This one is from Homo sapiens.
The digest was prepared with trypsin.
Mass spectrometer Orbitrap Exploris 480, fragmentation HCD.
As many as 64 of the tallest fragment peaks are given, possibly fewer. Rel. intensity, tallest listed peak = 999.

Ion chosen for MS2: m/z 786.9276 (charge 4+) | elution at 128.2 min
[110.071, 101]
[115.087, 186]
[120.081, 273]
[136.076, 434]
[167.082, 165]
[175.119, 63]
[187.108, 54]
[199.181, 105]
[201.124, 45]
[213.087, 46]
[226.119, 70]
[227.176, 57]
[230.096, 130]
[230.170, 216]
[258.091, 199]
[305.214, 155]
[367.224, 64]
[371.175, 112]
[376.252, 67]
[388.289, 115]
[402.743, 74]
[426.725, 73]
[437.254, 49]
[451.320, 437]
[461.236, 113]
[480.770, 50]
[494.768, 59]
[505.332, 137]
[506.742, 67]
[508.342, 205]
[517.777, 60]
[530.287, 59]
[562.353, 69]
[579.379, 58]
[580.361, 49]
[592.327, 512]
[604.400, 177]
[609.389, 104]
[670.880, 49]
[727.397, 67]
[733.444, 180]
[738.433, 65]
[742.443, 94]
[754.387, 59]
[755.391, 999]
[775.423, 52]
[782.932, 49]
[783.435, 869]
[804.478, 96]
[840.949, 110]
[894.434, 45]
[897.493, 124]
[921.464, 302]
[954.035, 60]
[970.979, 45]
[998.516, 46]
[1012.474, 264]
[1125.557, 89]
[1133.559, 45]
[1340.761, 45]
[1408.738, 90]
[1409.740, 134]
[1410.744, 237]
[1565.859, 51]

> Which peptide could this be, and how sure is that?
(+304.21)-ATDYPC(+57.02)LLILDPQNEFETLRK(+304.21)
How sure: very strong

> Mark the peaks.
120.081: F immonium | 136.076: Y immonium | 199.181: int(LL-CO) | 213.087: int(DP) | 226.119: int(PQ) | 227.176: int(LL) | 230.096: int(PC(+57.02)-CO) | 258.091: int(PC(+57.02)) | 305.214: intact tag | 371.175: int(PC(+57.02)L) | 376.252: b1 | 451.320: y1 | 592.327: b3 | 670.880: y8 2+ | 727.397: a4 | 755.391: b4 | 783.435: y10 2+ | 840.949: y11 2+ | 897.493: y12 2+ | 954.035: y13 2+ | 1012.474: b6 | 1125.557: b7 | 1340.761: y8 | 1565.859: y10

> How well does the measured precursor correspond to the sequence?
Taking 786.9278 as the calculated m/z, the error equals -0.3 ppm.

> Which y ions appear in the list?
y1, y8, y10, y11, y12 and y13.

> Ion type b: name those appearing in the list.
b1, b3, b4, b6 and b7.

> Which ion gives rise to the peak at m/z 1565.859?
The peak at m/z 1565.859 is y10: the last 10 residues (PQNEFETLRK), charge 1+.